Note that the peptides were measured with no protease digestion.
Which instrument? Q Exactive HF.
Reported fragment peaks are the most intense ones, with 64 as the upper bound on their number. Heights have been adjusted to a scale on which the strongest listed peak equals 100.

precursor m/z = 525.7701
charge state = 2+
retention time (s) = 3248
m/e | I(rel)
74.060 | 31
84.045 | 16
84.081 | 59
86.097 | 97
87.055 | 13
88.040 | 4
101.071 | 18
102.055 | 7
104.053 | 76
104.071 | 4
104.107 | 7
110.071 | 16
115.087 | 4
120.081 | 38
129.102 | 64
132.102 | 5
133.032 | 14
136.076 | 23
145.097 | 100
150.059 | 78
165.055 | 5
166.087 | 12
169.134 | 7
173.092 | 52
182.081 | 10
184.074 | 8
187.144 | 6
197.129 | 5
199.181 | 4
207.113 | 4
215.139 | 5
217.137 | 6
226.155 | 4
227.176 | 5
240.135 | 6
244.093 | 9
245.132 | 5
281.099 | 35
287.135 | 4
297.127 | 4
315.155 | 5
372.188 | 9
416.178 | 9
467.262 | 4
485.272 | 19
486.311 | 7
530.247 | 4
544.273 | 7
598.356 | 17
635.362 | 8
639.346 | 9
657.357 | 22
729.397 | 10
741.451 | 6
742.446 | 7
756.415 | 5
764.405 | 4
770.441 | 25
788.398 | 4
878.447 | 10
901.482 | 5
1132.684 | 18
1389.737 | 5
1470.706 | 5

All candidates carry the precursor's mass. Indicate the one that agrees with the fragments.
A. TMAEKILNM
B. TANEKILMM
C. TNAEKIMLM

Option B: TANEKILMM.

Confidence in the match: 0.99
Ion assignments: a1 74.060, immonium E-H2O 84.045, immonium K-NH3 84.081, immonium L/I 86.097, immonium N 87.055, immonium E 102.055, immonium M 104.053, a2 145.097, y1 150.059, b2 173.092, int IL-CO 199.181, int LM-CO 217.137, int IL 227.176, int NE 244.093, int LM 245.132, y2 281.099, b3 287.135, int NEK 372.188, b4 416.178, int NEKI 485.272, int KILM 486.311, b5 544.273, y5 635.362, b6-H2O 639.346, b6 657.357, a7 742.446, y6 764.405, b7 770.441, y7 878.447, b8 901.482